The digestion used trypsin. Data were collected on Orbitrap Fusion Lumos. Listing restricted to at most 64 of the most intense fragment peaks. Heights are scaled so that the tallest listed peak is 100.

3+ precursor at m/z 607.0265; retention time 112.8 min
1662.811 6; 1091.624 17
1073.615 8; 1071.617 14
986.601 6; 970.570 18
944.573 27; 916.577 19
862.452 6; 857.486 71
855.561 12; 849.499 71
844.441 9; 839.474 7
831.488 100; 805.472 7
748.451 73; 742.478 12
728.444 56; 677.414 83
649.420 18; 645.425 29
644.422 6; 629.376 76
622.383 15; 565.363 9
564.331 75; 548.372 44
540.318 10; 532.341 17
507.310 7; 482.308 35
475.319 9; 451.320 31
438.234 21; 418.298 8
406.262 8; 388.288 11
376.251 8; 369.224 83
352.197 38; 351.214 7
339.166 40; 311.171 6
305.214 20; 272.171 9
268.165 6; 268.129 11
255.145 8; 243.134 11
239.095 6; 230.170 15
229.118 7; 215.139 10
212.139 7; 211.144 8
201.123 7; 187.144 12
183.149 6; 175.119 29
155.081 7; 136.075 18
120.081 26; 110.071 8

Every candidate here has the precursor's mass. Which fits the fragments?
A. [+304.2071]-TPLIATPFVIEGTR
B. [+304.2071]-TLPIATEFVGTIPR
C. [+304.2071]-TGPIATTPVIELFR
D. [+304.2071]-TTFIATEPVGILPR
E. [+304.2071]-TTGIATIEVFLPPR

E = [+304.2071]-TTGIATIEVFLPPR. Per candidate, the matched b and y ions number 2 for A, 3 for B, 2 for C, 5 for D and 16 for E.

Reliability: 99%
Ion assignments:
* 175.12 = y1
* 272.17 = y2
* 369.22 = y3
* 482.31 = y4
* 629.38 = y5
* 728.44 = y6
* 857.49 = y7
* 970.57 = y8
* 1071.62 = y9
* 406.26 = b1
* 507.31 = b2
* 564.33 = b3
* 677.41 = b4
* 748.45 = b5
* 849.50 = b6
* 1091.62 = b8
* 255.15 = y2-NH3
* 351.21 = y3-H2O
* 352.20 = y3-NH3
* 839.47 = y7-H2O
* 831.49 = b6-H2O
* 944.57 = b7-H2O
* 1073.62 = b8-H2O
* 649.42 = a4
* 183.15 = LP-CO internal
* 187.14 = TI-CO internal
* 201.12 = EV-CO internal
* 211.14 = LP internal
* 215.14 = TI internal
* 229.12 = EV internal
* 243.13 = IE internal
* 120.08 = immonium F
* 305.21 = tag ion